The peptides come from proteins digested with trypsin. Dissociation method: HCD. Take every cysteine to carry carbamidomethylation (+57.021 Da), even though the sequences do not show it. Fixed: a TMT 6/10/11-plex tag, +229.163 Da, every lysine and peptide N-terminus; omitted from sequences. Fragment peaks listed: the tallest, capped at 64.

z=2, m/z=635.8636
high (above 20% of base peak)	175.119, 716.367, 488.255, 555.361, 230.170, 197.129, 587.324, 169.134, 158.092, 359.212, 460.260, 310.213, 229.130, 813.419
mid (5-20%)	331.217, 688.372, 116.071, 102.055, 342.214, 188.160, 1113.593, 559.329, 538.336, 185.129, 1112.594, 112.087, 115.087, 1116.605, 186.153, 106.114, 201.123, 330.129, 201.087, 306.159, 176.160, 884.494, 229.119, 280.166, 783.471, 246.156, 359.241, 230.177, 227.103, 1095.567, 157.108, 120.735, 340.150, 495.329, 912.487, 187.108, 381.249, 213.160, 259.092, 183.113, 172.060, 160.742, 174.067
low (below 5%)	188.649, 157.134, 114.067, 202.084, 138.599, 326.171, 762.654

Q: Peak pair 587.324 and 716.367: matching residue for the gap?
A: That is a gap of 129.043, so it matches glutamate (E) (residue mass 129.043).

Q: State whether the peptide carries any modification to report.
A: Nope.

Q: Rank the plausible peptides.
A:
#1 EEVEPVLAR, 0.99

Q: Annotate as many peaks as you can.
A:
ion	m/z
y1	175.119
y2	246.156
y3	359.241
y5	555.361
y7	783.471
b1	359.212
b2	488.255
b3	587.324
b4	716.367
b5	813.419
b6	912.487
y1-18	157.108
y1-17	158.092
y2-17	229.130
y3-17	342.214
y5-17	538.336
a1	331.217
a2	460.260
a3	559.329
a4	688.372
a6	884.494
LA-28 internal	157.134
PV-28 internal	169.134
LA internal	185.129
PV internal	197.129
EV-28 internal	201.123
VL internal	213.160
EP internal	227.103
EV internal	229.119
PVL internal	310.213
VEP internal	326.171
PVLA internal	381.249
imm(E)	102.055
imm(R-17)	112.087
cleaved tag	230.170